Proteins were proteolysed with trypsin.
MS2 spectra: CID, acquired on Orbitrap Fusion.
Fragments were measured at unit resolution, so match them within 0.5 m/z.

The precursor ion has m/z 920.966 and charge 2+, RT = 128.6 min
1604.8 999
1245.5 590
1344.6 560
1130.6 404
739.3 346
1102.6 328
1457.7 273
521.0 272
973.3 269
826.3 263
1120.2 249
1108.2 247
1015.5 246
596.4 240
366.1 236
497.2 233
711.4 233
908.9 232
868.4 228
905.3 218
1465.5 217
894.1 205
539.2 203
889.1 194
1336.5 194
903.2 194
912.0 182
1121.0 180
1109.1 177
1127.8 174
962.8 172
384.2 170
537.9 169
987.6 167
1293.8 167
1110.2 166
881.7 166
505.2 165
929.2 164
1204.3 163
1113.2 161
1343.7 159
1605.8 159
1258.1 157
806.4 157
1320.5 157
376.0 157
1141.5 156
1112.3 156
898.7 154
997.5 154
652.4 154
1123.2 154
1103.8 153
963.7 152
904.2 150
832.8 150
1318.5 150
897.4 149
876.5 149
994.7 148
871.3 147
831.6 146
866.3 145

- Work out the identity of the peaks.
    376.0 y1 +K[TMT6plex]
  505.2 y2 +E
  652.4 y3 +F
  739.3 y4 +S
  868.4 y5 +E
  1015.5 y6 +F
  1130.6 y7 +D
  1245.5 y8 +D
  1344.6 y9 +V
  1457.7 y10 +I
  1604.8 y11 +F
  384.2 b3 +HVF
  497.2 b4 +I
  596.4 b5 +V
  711.4 b6 +D
  826.3 b7 +D
  973.3 b8 +F
  1102.6 b9 +E
  1336.5 b11 +SF
  1465.5 b12 +E
  997.5 y6-18
  366.1 b3-18
  1318.5 b11-18
  912.0 prec-18^2
  1605.8 y11 iso1

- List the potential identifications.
  HVFIVDDFESFEK[TMT6plex]
How sure: 99%
Other contenders: none